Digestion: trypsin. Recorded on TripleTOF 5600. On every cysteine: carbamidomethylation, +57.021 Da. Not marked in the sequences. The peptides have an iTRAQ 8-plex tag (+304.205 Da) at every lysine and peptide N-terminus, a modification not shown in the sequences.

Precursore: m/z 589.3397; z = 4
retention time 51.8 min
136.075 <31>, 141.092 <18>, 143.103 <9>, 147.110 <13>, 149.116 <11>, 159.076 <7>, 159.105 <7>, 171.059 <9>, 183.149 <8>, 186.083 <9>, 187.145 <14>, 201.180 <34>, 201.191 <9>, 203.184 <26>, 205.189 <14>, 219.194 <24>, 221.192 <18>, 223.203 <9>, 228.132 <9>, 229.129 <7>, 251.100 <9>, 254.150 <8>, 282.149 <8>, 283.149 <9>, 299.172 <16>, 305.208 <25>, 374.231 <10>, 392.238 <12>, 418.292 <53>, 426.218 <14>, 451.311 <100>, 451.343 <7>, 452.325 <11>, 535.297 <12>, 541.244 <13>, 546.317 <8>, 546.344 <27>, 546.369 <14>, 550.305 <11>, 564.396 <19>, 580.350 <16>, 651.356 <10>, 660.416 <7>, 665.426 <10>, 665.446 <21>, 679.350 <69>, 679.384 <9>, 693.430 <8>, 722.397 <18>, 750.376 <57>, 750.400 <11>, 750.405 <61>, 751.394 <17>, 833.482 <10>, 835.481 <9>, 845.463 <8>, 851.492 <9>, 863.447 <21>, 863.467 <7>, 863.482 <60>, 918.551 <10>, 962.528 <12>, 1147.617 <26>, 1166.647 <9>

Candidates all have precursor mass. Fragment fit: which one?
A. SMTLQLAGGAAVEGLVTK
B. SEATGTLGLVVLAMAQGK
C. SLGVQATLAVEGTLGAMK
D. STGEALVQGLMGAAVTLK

D

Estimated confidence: almost certain
Annotation:
- whole tag, 305.208
- b1, 392.238
- y1, 451.311
- b3, 550.305
- y2, 564.396
- a4, 651.356
- y3, 665.446
- b4, 679.350
- b5, 750.400
- b6-H2O, 845.463
- b6, 863.482
- b7, 962.528
- b9, 1147.617